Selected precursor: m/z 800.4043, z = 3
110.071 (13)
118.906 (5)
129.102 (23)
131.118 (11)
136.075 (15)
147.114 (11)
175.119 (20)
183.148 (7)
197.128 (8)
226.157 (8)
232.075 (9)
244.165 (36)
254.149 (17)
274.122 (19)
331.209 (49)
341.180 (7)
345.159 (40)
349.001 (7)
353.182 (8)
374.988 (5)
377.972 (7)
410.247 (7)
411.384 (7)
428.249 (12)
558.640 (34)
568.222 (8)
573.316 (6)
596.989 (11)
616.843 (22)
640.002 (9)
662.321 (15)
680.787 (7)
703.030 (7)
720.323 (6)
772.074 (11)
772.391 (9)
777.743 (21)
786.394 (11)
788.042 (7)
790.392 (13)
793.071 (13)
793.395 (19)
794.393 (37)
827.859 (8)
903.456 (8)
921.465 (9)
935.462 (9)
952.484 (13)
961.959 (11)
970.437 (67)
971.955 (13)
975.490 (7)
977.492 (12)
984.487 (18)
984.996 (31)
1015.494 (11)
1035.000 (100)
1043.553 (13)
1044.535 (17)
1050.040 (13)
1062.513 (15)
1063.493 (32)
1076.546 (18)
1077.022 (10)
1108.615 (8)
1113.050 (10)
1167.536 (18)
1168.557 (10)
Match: [-17.0265]-QLQEEDRGIDRVAIYSPDGVR [probable, 90%]
PTMs: cyclisation to pyroglutamate on the N-terminus; Chemical formula: C102H163N31O36; Calculated monoisotopic mass: 2398.1877 Da; Bond coverage: 8 of 20; Neutral mass: 2398.191 Da
Labelled peaks: {"imm Y": 136.075, "y1": 175.119, "a2": 197.128, "y3": 331.209, "b3": 353.182, "y11++": 616.843, "b11++": 662.321, "y7": 793.395, "precursor-H2O+++": 794.393, "y9": 977.492, "y18-NH3++": 1015.494, "b18++": 1035.000, "b19++": 1063.493, "b20++": 1113.050, "b10": 1167.536}

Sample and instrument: The study's record names Homo sapiens and Mus musculus. Cleavage enzyme: trypsin. Precursor fragmentation: HCD.